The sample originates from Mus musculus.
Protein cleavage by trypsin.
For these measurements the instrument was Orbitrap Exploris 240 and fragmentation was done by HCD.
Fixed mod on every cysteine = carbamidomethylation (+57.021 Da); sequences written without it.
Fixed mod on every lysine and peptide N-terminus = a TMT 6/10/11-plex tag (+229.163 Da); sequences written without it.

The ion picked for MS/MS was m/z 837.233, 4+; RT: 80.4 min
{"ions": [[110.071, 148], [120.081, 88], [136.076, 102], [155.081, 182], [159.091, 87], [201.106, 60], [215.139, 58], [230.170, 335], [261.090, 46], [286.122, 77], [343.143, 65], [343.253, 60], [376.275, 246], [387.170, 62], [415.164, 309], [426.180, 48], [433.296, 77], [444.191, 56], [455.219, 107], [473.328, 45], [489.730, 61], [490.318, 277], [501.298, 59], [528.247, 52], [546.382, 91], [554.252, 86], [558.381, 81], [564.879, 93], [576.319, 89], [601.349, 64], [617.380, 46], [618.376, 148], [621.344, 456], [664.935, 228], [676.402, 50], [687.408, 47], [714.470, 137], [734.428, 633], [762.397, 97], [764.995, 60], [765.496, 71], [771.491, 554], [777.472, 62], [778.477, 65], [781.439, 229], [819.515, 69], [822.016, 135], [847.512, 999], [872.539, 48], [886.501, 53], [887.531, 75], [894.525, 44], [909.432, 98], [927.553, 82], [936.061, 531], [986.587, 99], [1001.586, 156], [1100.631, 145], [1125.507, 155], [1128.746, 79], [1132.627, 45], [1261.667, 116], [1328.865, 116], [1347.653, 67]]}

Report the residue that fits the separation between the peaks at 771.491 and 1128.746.
The gap is 357.255, which matches lysine (K) with a TMT 6/10/11-plex tag, residue mass 357.258.

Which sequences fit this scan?
- LYDLLPGMELTPMNTVSLKPQGIK | 0.99

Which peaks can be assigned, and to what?
376.275 [y1], 546.382 [y3], 771.491 [y5], 1128.746 [y6], 564.879 [y6^2], 1328.865 [y8], 664.935 [y8^2], 714.470 [y9^2], 764.995 [y10^2], 822.016 [y11^2], 887.531 [y12^2], 936.061 [y13^2], 986.587 [y14^2], 343.253 [b1], 621.344 [b3], 734.428 [b4], 847.512 [b5], 1001.586 [b7], 1132.627 [b8], 1261.667 [b9], 927.553 [y13-NH3^2], 819.515 [a5], 155.081 [int PG], 215.139 [int LT], 261.090 [int ME], 286.122 [int PGM], 343.143 [int PMN], 415.164 [int PGME], 444.191 [int TPMN], 528.247 [int PGMEL], 558.381 [int SLK], 136.076 [immonium Y], 230.170 [intact tag], 765.496 [y10^2 13C]

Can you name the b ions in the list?
b1, b3, b4, b5, b7, b8 and b9.

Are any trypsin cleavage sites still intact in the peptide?
It has none.

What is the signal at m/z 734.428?
For m/z 734.428, the assignment is b4: the first 4 residues (LYDL), charge 1+.